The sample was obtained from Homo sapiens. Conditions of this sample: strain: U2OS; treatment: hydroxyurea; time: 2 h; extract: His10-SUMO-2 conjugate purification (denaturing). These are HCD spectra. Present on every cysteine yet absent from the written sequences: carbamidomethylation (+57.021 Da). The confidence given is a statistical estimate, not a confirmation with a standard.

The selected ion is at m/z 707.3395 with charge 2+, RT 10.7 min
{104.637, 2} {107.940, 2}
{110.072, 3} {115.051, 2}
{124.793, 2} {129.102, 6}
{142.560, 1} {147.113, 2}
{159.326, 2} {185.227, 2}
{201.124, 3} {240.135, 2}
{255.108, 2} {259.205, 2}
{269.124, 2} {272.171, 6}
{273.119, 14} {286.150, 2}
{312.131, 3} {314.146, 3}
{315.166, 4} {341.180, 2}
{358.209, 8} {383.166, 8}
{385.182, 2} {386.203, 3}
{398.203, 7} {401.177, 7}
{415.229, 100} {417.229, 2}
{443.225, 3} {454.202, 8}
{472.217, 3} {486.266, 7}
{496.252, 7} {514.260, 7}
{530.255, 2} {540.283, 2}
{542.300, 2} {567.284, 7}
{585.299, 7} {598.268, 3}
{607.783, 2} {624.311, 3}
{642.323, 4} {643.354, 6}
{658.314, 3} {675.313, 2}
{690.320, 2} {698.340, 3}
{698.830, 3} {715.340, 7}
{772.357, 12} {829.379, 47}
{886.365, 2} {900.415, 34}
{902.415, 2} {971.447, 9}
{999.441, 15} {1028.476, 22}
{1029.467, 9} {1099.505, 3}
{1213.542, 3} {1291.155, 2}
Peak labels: 147.113 y1, 415.229 y4, 530.255 y5, 658.314 y7, 715.340 y8, 772.357 y9, 829.379 y10, 900.415 y11, 971.447 y12, 1028.476 y13, 1099.505 y14, 1213.542 y16, 201.124 b2, 315.166 b4, 386.203 b5, 443.225 b6, 514.260 b7, 585.299 b8, 642.323 b9, 999.441 b14, 129.102 y1-H2O, 398.203 y4-NH3, 598.268 y16-H2O++, 240.135 b3-H2O, 496.252 b7-H2O, 567.284 b8-H2O, 624.311 b9-H2O, 358.209 a5, 486.266 a7, 698.340 p-H2O++, 698.830 p-NH3++, 115.051 internal GG, 269.124 internal PGN, 273.119 internal SGGA
Top hit: LSGGAGAAGGGGADPGNK, probability 0.99
Modifications: none; Chemical formula: C56H92N20O23; Calculated monoisotopic mass: 1412.6644 Da; Matched intensity: 79%; Source protein: Transcriptional repressor protein YY1 (YY1, P25490); Location: 186-203; Precursor neutral mass: 1412.664 Da; Order not fixed by the main ion series: L1-S2, G12-A13, P15-N17